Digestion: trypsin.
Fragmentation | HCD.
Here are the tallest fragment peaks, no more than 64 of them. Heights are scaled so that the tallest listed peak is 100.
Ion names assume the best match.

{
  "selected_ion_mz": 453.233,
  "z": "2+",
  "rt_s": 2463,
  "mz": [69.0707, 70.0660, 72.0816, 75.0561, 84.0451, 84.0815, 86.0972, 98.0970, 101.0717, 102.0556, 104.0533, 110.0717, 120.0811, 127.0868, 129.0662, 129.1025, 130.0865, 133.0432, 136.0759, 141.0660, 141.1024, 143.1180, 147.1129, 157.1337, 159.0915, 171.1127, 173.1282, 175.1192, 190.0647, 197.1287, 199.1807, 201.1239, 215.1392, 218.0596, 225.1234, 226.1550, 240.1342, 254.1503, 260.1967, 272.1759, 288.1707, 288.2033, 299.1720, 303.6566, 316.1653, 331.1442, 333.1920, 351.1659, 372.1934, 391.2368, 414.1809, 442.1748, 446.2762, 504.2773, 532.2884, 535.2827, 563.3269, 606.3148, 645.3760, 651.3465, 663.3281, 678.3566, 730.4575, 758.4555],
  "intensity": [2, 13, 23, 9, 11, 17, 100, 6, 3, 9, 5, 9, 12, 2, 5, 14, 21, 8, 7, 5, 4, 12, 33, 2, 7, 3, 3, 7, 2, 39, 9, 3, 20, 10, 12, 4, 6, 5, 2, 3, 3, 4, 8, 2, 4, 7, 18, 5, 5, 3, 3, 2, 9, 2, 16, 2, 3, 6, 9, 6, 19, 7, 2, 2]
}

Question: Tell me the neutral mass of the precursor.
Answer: Evaluating 2 × (m/z − 1.00728) gives 904.451 Da.

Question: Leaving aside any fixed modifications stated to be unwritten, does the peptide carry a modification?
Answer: Yes. What should be reported: carbamidomethylation on C4.

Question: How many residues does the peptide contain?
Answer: It has 7 residues.

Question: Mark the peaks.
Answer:
147.1129 → y1
333.1920 → y2
446.2762 → y3
303.6566 → y4++
663.3281 → y5
129.1025 → y1-H2O
130.0865 → y1-NH3
316.1653 → y2-NH3
225.1234 → b2-H2O
442.1748 → b4-H2O
102.0556 → a1
215.1392 → a2
143.1180 → int LG-CO
171.1127 → int LG
190.0647 → int GC(cam)-CO
218.0596 → int GC(cam)
331.1442 → int LGC(cam)
84.0451 → immonium E-H2O
84.0815 → immonium K-NH3
86.0972 → immonium L/I
133.0432 → immonium C(cam)
159.0915 → immonium W

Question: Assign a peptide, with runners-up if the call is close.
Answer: ELGC(cam)LWK - very high

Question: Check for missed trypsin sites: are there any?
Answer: Zero missed sites.

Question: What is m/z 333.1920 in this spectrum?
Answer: The ion at m/z 333.1920 is y2, corresponding to the last 2 residues (WK), charge 1+.

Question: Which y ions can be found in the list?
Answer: y1, y2, y3, y4 and y5.

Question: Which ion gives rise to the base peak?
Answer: m/z 86.0972 is labelled immonium L/I, which refers to the immonium ion of leucine or isoleucine.